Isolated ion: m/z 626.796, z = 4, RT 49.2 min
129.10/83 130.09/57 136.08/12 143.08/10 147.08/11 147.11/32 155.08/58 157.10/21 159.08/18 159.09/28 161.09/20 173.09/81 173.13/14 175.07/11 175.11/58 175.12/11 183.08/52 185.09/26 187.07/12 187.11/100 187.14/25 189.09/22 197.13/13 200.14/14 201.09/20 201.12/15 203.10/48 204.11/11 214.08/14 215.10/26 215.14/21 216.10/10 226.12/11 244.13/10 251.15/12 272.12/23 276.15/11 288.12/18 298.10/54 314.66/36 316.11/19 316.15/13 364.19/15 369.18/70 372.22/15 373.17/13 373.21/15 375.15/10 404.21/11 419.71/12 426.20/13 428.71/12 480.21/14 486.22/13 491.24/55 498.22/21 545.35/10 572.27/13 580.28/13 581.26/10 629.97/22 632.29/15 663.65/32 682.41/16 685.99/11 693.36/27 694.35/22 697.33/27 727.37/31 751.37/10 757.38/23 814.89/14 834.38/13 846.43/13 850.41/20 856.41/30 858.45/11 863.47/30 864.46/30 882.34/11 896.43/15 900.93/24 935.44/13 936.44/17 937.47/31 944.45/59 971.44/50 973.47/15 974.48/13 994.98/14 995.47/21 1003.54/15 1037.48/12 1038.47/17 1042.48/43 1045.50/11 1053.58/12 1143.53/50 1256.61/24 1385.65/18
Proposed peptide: EADVTTSTADKELTADEVHSQEK (0.99)
Calculated monoisotopic mass: 2503.1562 Da
Cleavages seen: 21 of 22
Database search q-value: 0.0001
Protein: Uncharacterized protein (MARPO_0081s0068, A0A2R6WKH0)
Protein positions: 3149-3171
Taxon: Marchantia polymorpha
Observed mass: 2503.155 Da
Order not fixed by the main ion series: E1-A2
Explained peaks:
- 187.11: int(DV-CO)
- 129.10: y1-H2O
- 173.09: a2
- 944.45: y17^2+
- 175.11: int(TT-CO)
- 130.09: y1-NH3
- 491.24: y4
- 298.10: b3-H2O
- 183.08: b2-H2O
- 1143.53: y10
- 971.44: y8
- 203.10: int(TT)
- 1042.48: y9
- 314.66: y5^2+
- 663.65: y18^3+
- 147.11: y1
- 727.37: y6
- 856.41: y7
- 697.33: y19^3+
- 185.09: int(TT-H2O)
- 215.10: int(DV)
- 187.14: int(LT-CO)
- 900.93: y16^2+
- 1256.61: y11
- 757.38: y13^2+
- 629.97: y17^3+
- 189.09: int(TS)
- 498.22: b5-H2O
- 215.14: int(LT)
- 850.41: y15^2+
- 201.09: b2
- 161.09: int(TS-CO)
- 316.11: b3
- 288.12: a3
- 1385.65: y12
- 159.08: int(AD-CO)
- 201.12: int(VT)
- 364.19: y6^2+
- 173.13: int(VT-CO)
- 994.98: y18^2+
- 814.89: y14^2+
- 197.13: int(LT-H2O)
- 935.44: y17-H2O^2+
- 373.17: int(DKE)
- 486.22: y8^2+
- 572.27: y10^2+
- 316.15: int(DVT)
- 428.71: y7^2+
- 419.71: y7-H2O^2+
- 187.07: int(AD)
- 276.15: y2
- 1045.50: y19^2+
- 404.21: y3
- 375.15: int(STAD)
- 244.13: int(DK)
- 216.10: int(SQ)

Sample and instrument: The sample was taken from Marchantia polymorpha. Digestion: trypsin. Acquired on Orbitrap Exploris 480 with HCD.